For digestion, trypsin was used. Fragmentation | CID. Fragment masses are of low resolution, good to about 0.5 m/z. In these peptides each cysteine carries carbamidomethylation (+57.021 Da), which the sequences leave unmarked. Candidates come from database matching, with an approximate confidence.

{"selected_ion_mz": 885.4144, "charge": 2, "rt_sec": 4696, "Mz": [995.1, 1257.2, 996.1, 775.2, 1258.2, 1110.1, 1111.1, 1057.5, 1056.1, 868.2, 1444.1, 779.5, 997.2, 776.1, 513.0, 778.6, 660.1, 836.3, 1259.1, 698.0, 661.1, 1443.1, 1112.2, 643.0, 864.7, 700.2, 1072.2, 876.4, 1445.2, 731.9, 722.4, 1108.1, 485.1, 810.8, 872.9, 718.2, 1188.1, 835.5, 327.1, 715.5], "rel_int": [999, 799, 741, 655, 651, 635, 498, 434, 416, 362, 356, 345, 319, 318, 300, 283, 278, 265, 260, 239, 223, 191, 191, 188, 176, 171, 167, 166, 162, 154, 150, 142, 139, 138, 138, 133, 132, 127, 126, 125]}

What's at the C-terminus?
Y = tyrosine.

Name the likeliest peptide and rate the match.
  VNLWFDPSLDYHTY, probability 99%

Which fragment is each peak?
| m/z | ion |
|---|---|
| 698.0 | y5 |
| 995.1 | y8 |
| 1110.1 | y9 |
| 1257.2 | y10 |
| 722.4 | y11^2+ |
| 778.6 | y12^2+ |
| 835.5 | y13^2+ |
| 327.1 | b3 |
| 513.0 | b4 |
| 660.1 | b5 |
| 775.2 | b6 |
| 1072.2 | b9 |
| 643.0 | b5-NH3 |
| 485.1 | a4 |
| 876.4 | p-H2O^2+ |
| 776.1 | b6 iso1 |
| 996.1 | y8 iso1 |
| 1111.1 | y9 iso1 |
| 1258.2 | y10 iso1 |

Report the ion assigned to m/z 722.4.
The ion y11^2+ accounts for m/z 722.4: the last 11 residues (WFDPSLDYHTY), charge 2+.